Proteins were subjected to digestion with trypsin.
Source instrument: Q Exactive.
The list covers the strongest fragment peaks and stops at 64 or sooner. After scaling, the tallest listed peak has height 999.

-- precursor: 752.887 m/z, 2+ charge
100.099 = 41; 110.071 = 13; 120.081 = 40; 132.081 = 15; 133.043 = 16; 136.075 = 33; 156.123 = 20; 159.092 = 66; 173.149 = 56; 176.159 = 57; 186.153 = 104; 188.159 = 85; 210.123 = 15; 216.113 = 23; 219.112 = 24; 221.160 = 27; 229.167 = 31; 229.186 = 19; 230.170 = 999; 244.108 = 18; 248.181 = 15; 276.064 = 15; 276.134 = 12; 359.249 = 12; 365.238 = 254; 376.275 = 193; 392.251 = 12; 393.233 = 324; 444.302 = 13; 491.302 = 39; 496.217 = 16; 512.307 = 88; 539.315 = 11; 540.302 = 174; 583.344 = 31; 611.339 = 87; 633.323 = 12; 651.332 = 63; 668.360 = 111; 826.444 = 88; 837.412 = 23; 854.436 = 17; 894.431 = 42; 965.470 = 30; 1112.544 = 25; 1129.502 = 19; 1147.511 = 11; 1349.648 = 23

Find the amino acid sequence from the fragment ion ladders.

Precursor neutral mass is 1503.759 Da (m/z 752.887, charge state 2+).

From a start of water plus a proton (19.018), the y ions read from the C-terminal end:
y1 376.275: +357.257 = K(+229.16)
y2 491.302: +115.027 = D
y3 651.332: +160.030 = C(+57.02)
y4 837.412: +186.080 = W
y5 894.431: +57.019 = G
y6 965.470: +71.039 = A
y7 1112.544: +147.074 = F
Subtracting the last y ion from MH+: 392.22 = Y with the terminal +229.16

Reading the b ions from the N-terminus, with a proton (1.007) as the start:
b1 393.233: +392.226 = Y with the terminal +229.16
b2 540.302: +147.069 = F
b3 611.339: +71.037 = A
b4 668.360: +57.021 = G
b5 854.436: +186.076 = W
b7 1129.502: +275.066 = maybe C(+57.02) + D; order not shown
Difference between MH+ less water and the last b ion: 357.25 = K(+229.16)

The peptide assignment is [+229.1629]-YFAGWC[+57.0215]DK[+229.1629], for which the calculated mass is 1503.759 Da.

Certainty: 99%
Explained peaks:
mz,ion
120.081,imm F
133.043,imm C(cam)
136.075,imm Y
159.092,imm W
216.113,int(GW-CO)
219.112,int(FA)
230.170,whole tag
244.108,int(GW)
276.064,int(C[+57.0215]D)
276.134,int(FAG)
359.249,y_1-NH3
365.238,a_1
376.275,y_1
393.233,b_1
491.302,y_2
512.307,a_2
540.302,b_2
583.344,a_3
611.339,b_3
633.323,y_3-H2O
651.332,y_3
668.360,b_4
826.444,a_5
837.412,y_4
854.436,b_5
894.431,y_5
965.470,y_6
1112.544,y_7
1129.502,b_7